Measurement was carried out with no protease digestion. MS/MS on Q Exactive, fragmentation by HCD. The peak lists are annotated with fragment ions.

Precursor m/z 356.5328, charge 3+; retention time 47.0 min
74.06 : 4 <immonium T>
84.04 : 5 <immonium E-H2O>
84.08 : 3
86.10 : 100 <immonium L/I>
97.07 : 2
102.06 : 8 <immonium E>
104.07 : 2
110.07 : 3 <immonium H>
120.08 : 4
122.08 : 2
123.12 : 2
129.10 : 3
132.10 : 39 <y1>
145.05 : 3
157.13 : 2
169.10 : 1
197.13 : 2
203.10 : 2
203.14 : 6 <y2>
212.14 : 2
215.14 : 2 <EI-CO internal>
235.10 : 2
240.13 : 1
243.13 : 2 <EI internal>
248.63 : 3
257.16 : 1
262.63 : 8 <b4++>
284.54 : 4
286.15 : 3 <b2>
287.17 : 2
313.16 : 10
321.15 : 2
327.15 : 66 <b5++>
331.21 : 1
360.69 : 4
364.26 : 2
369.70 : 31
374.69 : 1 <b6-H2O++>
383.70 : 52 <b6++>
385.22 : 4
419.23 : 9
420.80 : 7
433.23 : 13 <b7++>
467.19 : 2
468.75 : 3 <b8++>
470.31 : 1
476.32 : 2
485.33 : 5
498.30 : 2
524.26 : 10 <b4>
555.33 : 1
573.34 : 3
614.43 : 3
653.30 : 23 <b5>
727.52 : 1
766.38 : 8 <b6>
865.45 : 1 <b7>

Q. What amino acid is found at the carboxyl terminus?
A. Leucine or isoleucine [L/I].

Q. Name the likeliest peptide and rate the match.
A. RETHEIVAL
Match confidence: 99%
Alternatives: none

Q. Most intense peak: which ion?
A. The peak at m/z 86.10 is immonium L/I: the immonium ion of leucine or isoleucine.